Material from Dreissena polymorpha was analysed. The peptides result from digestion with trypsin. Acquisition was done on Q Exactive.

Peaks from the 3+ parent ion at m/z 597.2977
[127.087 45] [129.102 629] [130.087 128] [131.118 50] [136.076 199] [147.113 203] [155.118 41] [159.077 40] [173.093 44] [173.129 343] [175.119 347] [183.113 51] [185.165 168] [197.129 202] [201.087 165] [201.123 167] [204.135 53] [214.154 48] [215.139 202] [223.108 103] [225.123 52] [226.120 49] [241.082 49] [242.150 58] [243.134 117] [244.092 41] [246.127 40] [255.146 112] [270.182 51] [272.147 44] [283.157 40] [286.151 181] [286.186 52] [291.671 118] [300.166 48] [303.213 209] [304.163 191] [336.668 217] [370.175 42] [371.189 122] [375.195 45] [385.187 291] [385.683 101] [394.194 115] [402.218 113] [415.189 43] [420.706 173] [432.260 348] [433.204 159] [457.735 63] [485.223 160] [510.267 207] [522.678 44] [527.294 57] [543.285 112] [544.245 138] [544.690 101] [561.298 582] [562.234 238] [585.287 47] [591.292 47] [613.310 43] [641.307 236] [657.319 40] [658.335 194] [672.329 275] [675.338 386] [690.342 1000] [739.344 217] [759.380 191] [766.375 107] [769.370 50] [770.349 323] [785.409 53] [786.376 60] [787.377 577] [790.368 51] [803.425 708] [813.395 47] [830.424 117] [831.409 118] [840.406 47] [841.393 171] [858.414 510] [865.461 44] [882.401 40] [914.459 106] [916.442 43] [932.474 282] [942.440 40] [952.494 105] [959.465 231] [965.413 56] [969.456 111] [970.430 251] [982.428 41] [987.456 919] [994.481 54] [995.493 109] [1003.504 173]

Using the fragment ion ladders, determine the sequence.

Precursor m/z = 597.2977, charge = 3+, neutral mass = 1788.871 Da.

Stepping through the y ions from the C-terminus, beginning from water plus a proton (19.018):
y1 147.113: +128.095 = K
y2 303.213: +156.100 = R
y3 432.260: +129.047 = E
y4 561.298: +129.038 = E
y5 690.342: +129.044 = E
y6 803.425: +113.083 = L/I
y7 932.474: +129.049 = E
y8 1003.504: +71.030 = A
The last y ion falls 786.37 short of MH+, which corresponds to residues not identified by this step

Take a proton (1.007) as the start and read the b series from the N-terminus:
b2 242.150: +241.143 = perhaps L/I + Q (order unknown)
b4 527.294: +285.144 = perhaps E + R, or V + W (order unknown)
b5 658.335: +131.041 = M
b6 787.377: +129.042 = E
b7 858.414: +71.037 = A
b8 987.456: +129.042 = E

These singly charged ions give only part of the sequence: (241.143 Da)(285.144 Da)MEAELEEERK. I and L are not distinguished.

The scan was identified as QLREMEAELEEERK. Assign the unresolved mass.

241.143: QL, 241.143 by calculation
285.144: RE, 285.144 by calculation
Calculated mass 1788.868 Da; observed 1788.871 Da.

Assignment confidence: 0.99
Peak labels:
* 690.342 = y5+
* 987.456 = b8+
* 803.425 = y6+
* 129.102 = y1-H2O+
* 561.298 = y4+
* 787.377 = b6+
* 858.414 = b7+
* 432.260 = y3+
* 770.349 = b6-NH3+
* 385.187 = b6-H2O++
* 932.474 = y7+
* 672.329 = y5-H2O+
* 970.430 = b8-NH3+
* 641.307 = b5-NH3+
* 959.465 = a8+
* 336.668 = y5-H2O++
* 303.213 = y2+
* 510.267 = b4-NH3+
* 147.113 = y1+
* 215.139 = int EL-CO
* 658.335 = b5+
* 759.380 = a6+
* 286.151 = int RE
* 420.706 = b7-H2O++
* 1003.504 = y8+
* 841.393 = b7-NH3+
* 201.087 = int EA
* 485.223 = b8-H2O++
* 130.087 = y1-NH3+
* 831.409 = y13++
* 243.134 = int EL
* 830.424 = a7+
* 394.194 = b6++
* 402.218 = y6++
* 543.285 = y4-H2O+
* 255.146 = b4-H2O++
* 914.459 = y7-H2O+
* 385.683 = b6-NH3++
* 457.735 = y7-H2O++
* 242.150 = b2+
* 527.294 = b4+
* 785.409 = y6-H2O+
* 225.123 = b2-NH3+
* 286.186 = y2-NH3+
* 769.370 = b6-H2O+
* 214.154 = a2+
* 591.292 = precursor-H2O+++
* 840.406 = b7-H2O+
* 173.093 = int EA-CO
* 272.147 = y4-H2O++